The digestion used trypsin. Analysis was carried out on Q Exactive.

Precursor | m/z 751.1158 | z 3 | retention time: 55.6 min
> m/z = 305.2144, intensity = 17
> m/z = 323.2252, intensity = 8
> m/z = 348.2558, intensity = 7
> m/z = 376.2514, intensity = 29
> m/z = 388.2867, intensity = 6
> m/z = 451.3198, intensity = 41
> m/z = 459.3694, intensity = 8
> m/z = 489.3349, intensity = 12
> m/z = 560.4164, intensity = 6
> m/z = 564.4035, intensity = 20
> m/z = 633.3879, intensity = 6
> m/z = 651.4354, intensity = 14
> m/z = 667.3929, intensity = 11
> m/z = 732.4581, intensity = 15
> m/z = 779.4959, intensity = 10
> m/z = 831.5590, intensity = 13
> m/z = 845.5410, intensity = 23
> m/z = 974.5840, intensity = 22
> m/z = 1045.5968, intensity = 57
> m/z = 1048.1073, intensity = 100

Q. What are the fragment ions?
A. 451.32: y1+ +K(tmtpro), 564.40: y2+ +L, 651.44: y3+ +S, 779.50: y4+ +Q, 376.25: b1+ +(tmtpro)-A, 489.33: b2+ +L, 633.39: b4+ +SG, 732.46: b5+ +V, 845.54: b6+ +L, 974.58: b7+ +E, 348.26: a1+, 305.21: intact tag

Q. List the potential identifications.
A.
1) (tmtpro)-ALSGVLEQDRVQSLK(tmtpro) (prob. 99%)

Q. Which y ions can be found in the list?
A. y1, y2, y3 and y4.